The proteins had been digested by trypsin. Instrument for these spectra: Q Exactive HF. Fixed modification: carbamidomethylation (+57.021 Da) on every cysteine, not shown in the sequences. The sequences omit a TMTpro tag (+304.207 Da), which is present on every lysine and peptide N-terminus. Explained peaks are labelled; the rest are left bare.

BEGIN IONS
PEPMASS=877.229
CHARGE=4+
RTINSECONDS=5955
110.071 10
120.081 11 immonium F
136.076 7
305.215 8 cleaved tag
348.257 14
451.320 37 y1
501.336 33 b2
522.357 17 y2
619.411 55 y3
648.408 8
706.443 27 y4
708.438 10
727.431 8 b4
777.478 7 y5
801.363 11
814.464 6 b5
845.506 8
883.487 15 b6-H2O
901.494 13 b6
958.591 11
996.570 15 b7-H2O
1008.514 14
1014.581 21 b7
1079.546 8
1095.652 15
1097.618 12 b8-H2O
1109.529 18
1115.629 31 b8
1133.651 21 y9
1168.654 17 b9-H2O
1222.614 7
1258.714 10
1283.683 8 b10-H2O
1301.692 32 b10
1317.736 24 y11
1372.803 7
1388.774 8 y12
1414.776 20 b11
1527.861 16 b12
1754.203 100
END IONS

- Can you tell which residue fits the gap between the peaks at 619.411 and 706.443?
  The spacing comes out at 87.032. That corresponds to serine (S), residue mass 87.032.

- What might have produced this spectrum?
  PVPESSLTADLLSVDAFAAPSPASTASPAK
ID confidence: 99%
Not ruled out: none

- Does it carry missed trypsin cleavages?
  It has none.

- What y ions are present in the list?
  y1, y2, y3, y4, y5, y9, y11 and y12.

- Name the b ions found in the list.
  b2, b4, b5, b6, b7, b8, b10, b11 and b12.

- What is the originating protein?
  Isoform 2 of Clathrin coat assembly protein AP180 (Snap91, Q05140-2), residues 601 to 630 (not unique: other genes encoding it, 5).